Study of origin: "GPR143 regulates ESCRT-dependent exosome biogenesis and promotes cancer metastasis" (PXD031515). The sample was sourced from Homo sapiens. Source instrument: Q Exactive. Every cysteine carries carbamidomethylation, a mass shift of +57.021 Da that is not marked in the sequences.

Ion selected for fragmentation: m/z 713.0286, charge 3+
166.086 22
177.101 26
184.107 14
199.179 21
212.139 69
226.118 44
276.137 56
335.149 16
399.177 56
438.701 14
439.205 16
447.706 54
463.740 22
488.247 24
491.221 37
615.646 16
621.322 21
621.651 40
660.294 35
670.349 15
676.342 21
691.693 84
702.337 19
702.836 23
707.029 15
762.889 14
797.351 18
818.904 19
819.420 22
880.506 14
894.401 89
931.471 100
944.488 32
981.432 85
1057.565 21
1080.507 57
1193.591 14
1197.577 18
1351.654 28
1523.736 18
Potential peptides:
1) KM(ox)PQLTASAIVSPHGDESPR (prob. 99%)
Calculated mass: 2136.0634 Da
Share of listed intensity explained: 84%
From protein: TAF6-like RNA polymerase II p300/CBP-associated factor-associated factor 65 kDa subunit 6L (TAF6L, Q9Y6J9)
Neutral mass: 2136.064 Da
Stretches of unproven order: K1-M2, P3-Q4, T6-A7, S8-A9, G15-D16, E17-R20
Identified fragments: b2-CH4SO+ (212.139), PQ internal (226.118), b2+ (276.137), y7++ (399.177), y8-H2O++ (438.701), y8-H2O++ 13C (439.205), y8++ (447.706), b9-H2O++ (463.740), y4+ (488.247), y9++ (491.221), y18+++ (621.322), y18+++ 13C (621.651), y6+ (660.294), y13++ (676.342), precursor-CH4SO+++ (691.693), y14-H2O++ (702.836), precursor-H2O+++ (707.029), y7+ (797.351), y16++ (818.904), y8+ (894.401), y18++ (931.471), b9+ (944.488), y9+ (981.432), b10+ (1057.565), y10+ (1080.507), y11+ (1193.591), y13+ (1351.654), y15+ (1523.736)